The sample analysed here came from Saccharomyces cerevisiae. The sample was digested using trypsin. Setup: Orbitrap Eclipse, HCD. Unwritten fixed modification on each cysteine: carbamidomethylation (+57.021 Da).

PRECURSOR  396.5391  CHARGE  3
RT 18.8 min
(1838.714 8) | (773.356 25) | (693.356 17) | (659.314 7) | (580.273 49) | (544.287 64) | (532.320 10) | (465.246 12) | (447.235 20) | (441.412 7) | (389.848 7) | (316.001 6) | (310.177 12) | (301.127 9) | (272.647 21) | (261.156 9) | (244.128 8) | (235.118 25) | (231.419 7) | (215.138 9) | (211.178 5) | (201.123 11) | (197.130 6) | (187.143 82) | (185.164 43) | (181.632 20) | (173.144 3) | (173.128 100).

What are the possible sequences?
{"SLTLNDPHYK": "near certain"}

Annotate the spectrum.
173.13 = a2; 187.14 = int. LT-CO; 544.29 = y4; 773.36 = y6; 235.12 = int. PH; 272.65 = y4^2+; 447.24 = y3; 310.18 = y2; 201.12 = b2; 215.14 = int. LT; 301.13 = int. HY; 659.31 = y5; 197.13 = int. LT-H2O

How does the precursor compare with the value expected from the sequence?
Compared with the calculated m/z (396.5400), the error amounts to -2.3 ppm.

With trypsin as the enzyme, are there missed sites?
Missed cleavages: none.

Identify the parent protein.
Phosphatidylglycerol phospholipase C (PGC1, Q08959), residues 177 to 186.